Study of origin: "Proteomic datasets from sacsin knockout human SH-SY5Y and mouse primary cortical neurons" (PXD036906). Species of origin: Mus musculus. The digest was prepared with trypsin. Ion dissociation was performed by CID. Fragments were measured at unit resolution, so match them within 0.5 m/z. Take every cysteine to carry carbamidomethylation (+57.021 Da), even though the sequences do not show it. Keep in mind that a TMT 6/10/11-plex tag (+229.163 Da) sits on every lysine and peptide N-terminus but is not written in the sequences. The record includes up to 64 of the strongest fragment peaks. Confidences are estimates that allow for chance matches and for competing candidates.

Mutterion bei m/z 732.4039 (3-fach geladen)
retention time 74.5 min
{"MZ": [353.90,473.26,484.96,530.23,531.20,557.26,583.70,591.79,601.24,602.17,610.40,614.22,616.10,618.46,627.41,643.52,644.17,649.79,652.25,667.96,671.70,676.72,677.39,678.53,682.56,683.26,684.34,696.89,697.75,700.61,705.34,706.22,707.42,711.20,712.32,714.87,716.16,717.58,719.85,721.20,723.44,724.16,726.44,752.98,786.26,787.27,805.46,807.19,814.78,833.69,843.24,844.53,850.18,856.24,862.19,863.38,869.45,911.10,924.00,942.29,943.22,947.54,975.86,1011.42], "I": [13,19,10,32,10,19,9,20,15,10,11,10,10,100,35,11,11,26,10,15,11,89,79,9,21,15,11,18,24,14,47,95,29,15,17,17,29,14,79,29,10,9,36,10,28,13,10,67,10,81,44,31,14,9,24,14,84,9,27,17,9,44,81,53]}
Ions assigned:
mz,ion
473.26,y4
530.23,y5
531.20,y5 isotope
557.26,b3
591.79,b10 2+
601.24,y6
614.22,y13 2+
618.46,b11-H2O 2+
627.41,b11 2+
676.72,b12 2+
705.34,b13 2+
711.20,b5 or y7-H2O
726.44,prec-H2O 3+
786.26,y8
787.27,y8 isotope
833.69,b16 2+
843.24,y9
862.19,b17 2+
942.29,y10
943.22,y10 isotope
975.86,b19 2+
1011.42,b20 2+
Potential peptides:
1) DVLPGAEGLTAVGGQAGNLAR (fairly high)
PTMs: only the fixed ones | Chemical formula: C91[13C]4H160N27[15N]O31 | Error: -0.5 ppm | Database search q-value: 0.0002 | From protein: ATP-binding cassette sub-family A member 2 (Abca2, P41234) | Precursor neutral mass: 2194.190 Da